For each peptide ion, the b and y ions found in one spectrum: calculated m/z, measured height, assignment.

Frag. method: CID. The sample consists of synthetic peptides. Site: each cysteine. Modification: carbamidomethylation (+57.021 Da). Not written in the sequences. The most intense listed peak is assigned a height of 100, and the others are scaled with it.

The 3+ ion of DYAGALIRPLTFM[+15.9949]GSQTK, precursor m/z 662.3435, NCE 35
[279.098,12] b2
[334.158,3] y6(2+)
[350.135,9] b3
[376.219,1] y3
[407.156,5] b4
[430.735,5] b8(2+)
[458.216,3] y8(2+)
[478.193,18] b5
[479.261,3] b9(2+)
[514.758,3] y9(2+)
[520.273,4] y5
[535.803,3] b10(2+)
[563.284,11] y10(2+)
[586.327,7] b11(2+)
[591.277,39] b6
[641.335,53] y11(2+)
[667.308,1] y6
[697.877,81] y12(2+)
[704.361,15] b7
[733.379,3] b13(2+)
[754.419,74] y13(2+)
[761.890,3] b14(2+)
[789.937,16] y14(2+)
[818.448,78] y15(2+)
[853.967,100] y16(2+)
[860.462,5] b8
[869.435,1] b16(2+)
[915.424,1] y8
[935.498,14] y17(2+)
[1125.561,8] y10

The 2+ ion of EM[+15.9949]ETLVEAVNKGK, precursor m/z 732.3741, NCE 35
[332.229,7] y3
[446.272,40] y4
[507.176,7] b4
[529.814,20] y10(2+)
[545.341,33] y5
[594.335,13] y11(2+)
[616.378,53] y6
[620.260,20] b5
[659.321,7] b12(2+)
[667.853,40] y12(2+)
[719.328,20] b6
[745.420,80] y7
[844.489,100] y8
[848.371,13] b7
[957.573,33] y9
[1018.476,13] b9
[1058.620,20] y10
[1187.663,27] y11
[1317.635,7] b12
[1334.698,7] y12

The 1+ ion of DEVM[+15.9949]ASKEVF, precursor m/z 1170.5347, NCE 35
[491.181,4] b4
[522.292,6] y4
[562.218,7] b5
[609.324,7] y5
[649.250,12] b6
[680.361,4] y6
[777.345,5] b7
[827.397,6] y7
[906.387,43] b8
[926.465,9] y8
[1005.456,100] b9
[1055.508,12] y9

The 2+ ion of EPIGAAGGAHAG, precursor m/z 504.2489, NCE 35
[284.135,10] y3
[355.172,4] y4
[391.201,27] y10(2+)
[412.194,13] y5
[431.214,2] b10(2+)
[439.728,2] y11(2+)
[466.733,5] b11(2+)
[468.245,2] b5
[469.215,76] y6
[539.282,3] b6
[540.253,100] y7
[611.290,8] y8
[668.311,30] y9
[781.395,4] y10

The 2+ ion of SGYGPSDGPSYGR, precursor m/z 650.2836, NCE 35
[232.140,15] y2
[308.124,12] b3
[318.659,4] y6(2+)
[365.146,19] b4
[395.204,11] y3
[462.198,2] b5
[468.215,58] y9(2+)
[482.236,3] y4
[496.725,99] y10(2+)
[549.230,7] b6
[578.257,99] y11(2+)
[579.289,31] y5
[606.768,9] y12(2+)
[636.310,100] y6
[664.257,22] b7
[721.279,5] b8
[751.337,29] y7
[838.369,12] y8
[905.364,6] b10
[935.422,95] y9
[992.443,70] y10
[1068.427,11] b11
[1125.448,2] b12
[1155.506,1] y11